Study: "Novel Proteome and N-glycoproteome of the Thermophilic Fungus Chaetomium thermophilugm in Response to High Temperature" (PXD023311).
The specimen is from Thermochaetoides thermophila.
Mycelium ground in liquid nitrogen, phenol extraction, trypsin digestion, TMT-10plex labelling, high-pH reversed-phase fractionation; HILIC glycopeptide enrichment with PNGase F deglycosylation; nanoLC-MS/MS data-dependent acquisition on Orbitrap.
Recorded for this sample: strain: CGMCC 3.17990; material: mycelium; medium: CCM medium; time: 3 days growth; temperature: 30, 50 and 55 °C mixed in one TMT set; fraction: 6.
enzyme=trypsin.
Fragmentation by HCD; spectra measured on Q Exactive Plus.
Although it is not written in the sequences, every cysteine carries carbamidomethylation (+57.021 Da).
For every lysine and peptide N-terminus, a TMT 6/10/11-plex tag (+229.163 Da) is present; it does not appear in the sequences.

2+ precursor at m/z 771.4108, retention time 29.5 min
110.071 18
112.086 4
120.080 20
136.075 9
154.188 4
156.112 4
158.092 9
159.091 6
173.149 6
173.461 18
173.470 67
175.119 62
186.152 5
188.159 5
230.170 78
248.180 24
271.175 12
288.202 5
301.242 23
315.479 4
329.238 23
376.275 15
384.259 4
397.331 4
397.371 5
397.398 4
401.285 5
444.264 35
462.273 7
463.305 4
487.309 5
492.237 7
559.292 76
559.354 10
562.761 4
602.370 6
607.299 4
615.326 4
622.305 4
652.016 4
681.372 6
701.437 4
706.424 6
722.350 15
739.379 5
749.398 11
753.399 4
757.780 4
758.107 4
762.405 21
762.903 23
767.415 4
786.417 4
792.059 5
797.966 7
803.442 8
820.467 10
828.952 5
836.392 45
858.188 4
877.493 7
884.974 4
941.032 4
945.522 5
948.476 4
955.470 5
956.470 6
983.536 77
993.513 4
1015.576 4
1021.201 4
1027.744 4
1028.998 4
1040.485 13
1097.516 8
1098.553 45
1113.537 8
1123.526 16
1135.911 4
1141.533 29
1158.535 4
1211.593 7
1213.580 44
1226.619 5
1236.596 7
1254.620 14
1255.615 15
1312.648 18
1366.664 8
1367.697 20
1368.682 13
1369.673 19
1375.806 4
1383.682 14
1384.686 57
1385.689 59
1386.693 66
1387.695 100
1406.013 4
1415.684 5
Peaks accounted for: 112.09 imm(R-NH3), 120.08 imm(F), 136.08 imm(Y), 158.09 y1-NH3+, 175.12 y1+, 230.17 whole tag, 271.18 y2-NH3+, 288.20 y2+, 301.24 a1+, 329.24 b1+, 384.26 y3-NH3+, 401.29 y3+, 444.26 b2+, 559.29 b3+, 559.35 y5+, 607.30 y10++, 706.42 y6+, 722.35 b4+, 762.41 parent-H2O++, 762.90 parent-NH3++, 803.44 y7-NH3+, 820.47 y7+, 836.39 b5+, 983.54 y8+, 1040.49 b7+, 1098.55 y9+, 1113.54 a8+, 1123.53 b8-H2O+, 1141.53 b8+, 1213.58 y10+, 1226.62 a9+, 1236.60 b9-H2O+, 1254.62 b9+, 1255.62 b9+ isotope, 1367.70 b10+
Ranking: {"VDDYNFGTLLR": 0.99}
Modified residues: only the fixed ones
Calculated monoisotopic mass: 1540.8088 Da
Precursor error: -1.2 ppm
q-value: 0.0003
From protein: Protein PBDC1 homolog (CTHT_0018130, G0S2Q9)
Organism: Chaetomium thermophilum
Neutral mass: 1540.807 Da
Order not shown by the fragments: none